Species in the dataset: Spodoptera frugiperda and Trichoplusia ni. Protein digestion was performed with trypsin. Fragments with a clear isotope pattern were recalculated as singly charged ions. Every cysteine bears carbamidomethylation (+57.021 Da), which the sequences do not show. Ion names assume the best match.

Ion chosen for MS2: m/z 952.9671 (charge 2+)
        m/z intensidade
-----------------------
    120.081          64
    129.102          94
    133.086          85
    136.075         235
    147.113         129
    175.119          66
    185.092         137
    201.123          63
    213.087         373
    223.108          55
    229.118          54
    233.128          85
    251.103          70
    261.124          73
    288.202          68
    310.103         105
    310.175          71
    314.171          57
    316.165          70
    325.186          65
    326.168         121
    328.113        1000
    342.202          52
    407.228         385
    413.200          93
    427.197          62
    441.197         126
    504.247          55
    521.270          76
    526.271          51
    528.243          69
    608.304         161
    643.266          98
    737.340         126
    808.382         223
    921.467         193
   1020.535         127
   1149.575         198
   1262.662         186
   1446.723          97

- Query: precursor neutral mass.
  Computed: 1903.920 Da. Method: (m/z − 1.00728) × 2.

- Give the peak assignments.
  {"147.113": "y1", "310.175": "y2", "407.228": "y3", "521.270": "y4", "608.304": "y5", "737.340": "y6", "808.382": "y7", "921.467": "y8", "1020.535": "y9", "1149.575": "y10", "1262.662": "y11", "213.087": "b2", "328.113": "b3", "441.197": "b4", "643.266": "b5", "129.102": "y1-H2O", "504.247": "y4-NH3", "1446.723": "y12-H2O", "310.103": "b3-H2O", "185.092": "a2", "413.200": "a4", "201.123": "int DL-CO", "229.118": "int DL", "233.128": "int PY-CO", "261.124": "int PY", "314.171": "int LAE", "316.165": "int LW(+15.99)", "326.168": "int PDL", "342.202": "int LEV", "528.243": "int PDLW(+15.99)", "136.075": "immonium Y"}

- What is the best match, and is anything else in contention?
  DPDLW(+15.99)LEVLAESNPYK (90%)

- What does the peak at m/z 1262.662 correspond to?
  The ion y11 gives the peak at m/z 1262.662; it corresponds to the last 11 residues (LEVLAESNPYK), charge 1+.

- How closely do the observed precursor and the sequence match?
  Taking 952.9675 as the calculated m/z, the error equals -0.4 ppm.

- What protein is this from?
  Clathrin heavy chain (LOC118274453, A0A9R0EXF0, Spodoptera frugiperda), residues 959 to 974 (not unique: other genes encoding it, 1).

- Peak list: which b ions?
  b2, b3, b4 and b5.